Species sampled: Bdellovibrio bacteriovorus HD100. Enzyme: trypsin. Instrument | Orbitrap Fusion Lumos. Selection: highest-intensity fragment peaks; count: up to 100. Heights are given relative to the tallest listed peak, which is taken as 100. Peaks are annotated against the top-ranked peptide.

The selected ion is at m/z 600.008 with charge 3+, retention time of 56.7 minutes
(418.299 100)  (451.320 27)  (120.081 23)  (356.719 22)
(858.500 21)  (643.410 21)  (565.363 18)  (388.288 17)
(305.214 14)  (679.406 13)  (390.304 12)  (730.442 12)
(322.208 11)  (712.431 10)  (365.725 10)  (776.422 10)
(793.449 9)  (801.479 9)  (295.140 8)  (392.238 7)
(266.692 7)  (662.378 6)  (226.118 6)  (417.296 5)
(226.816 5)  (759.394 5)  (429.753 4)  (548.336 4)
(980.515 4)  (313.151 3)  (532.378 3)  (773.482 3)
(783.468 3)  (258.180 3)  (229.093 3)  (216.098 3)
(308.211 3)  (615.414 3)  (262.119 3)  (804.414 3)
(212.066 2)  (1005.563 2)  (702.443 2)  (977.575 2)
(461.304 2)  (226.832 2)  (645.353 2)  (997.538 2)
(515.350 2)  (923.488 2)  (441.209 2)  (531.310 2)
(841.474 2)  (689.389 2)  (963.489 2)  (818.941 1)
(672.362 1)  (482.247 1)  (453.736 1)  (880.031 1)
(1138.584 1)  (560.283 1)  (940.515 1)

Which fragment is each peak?
451.320: y1 +K(tmtpro), 565.363: y2 +N, 679.406: y3 +N, 793.449: y4 +N, 940.515: y5 +F, 997.538: y6 +G, 418.299: b1 +(tmtpro)-L, 515.350: b2 +P, 643.410: b3 +Q, 730.442: b4 +S, 801.479: b5 +A, 858.500: b6 +G, 1005.563: b7 +F, 548.336: y2-NH3, 662.378: y3-NH3, 776.422: y4-NH3, 923.488: y5-NH3, 980.515: y6-NH3, 1138.584: y8-NH3, 712.431: b4-H2O, 783.468: b5-H2O, 841.474: b6-NH3, 390.304: a1, 615.414: a3, 702.443: a4, 773.482: a5, 977.575: a7, 216.098: int(QS), 226.118: int(PQ), 229.093: int(NN), 262.119: int(FN), 295.140: int(PQS-H2O), 313.151: int(PQS), 441.209: int(PQSAG), 120.081: F immonium, 305.214: whole tag

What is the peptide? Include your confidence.
(tmtpro)-LPQSAGFNNNK(tmtpro) - 0.99

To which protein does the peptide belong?
CcpA protein (ccpA, Q6MPF1), residues 103 to 113.

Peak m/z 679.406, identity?
For m/z 679.406, the assignment is y3: the last 3 residues (NNK), charge 1+.

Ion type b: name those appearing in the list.
b1, b2, b3, b4, b5, b6 and b7.

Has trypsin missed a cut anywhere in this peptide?
Zero missed sites.